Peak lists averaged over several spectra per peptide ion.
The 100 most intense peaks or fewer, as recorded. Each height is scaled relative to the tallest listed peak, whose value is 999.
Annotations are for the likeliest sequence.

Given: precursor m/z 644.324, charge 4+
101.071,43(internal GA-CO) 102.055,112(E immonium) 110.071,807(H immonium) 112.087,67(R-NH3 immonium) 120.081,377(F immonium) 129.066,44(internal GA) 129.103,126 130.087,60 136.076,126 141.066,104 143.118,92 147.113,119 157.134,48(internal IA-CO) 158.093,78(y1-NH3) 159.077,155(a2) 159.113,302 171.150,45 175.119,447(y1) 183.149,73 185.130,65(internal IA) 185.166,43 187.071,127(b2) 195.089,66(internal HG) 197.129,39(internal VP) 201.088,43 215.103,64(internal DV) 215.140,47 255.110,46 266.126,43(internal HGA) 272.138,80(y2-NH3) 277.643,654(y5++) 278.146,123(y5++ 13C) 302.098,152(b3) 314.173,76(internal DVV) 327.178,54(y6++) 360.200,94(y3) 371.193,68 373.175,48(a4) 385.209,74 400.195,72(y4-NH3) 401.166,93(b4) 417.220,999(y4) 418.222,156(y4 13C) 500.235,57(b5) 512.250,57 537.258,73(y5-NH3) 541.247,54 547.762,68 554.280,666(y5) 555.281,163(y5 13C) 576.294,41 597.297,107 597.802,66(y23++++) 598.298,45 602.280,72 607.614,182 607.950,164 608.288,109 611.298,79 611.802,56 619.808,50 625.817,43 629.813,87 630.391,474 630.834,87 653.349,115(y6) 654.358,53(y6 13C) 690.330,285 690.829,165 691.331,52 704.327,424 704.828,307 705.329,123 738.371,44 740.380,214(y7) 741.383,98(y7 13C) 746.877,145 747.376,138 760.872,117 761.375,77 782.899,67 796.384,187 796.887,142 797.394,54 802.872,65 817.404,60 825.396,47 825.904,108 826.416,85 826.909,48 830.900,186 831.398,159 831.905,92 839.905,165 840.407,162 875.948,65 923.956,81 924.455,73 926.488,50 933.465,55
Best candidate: GEDVVVPGLFAVGEIAC[+57.0215]VSVHGANR plus a sodium ion in place of a proton (+21.982 Da), site not determined - fairly high
Protein: Succinate dehydrogenase flavoprotein subunit (sdhA, P0AC41)

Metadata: The analysed material came from Escherichia coli. Tandem mass spectra were obtained by HCD.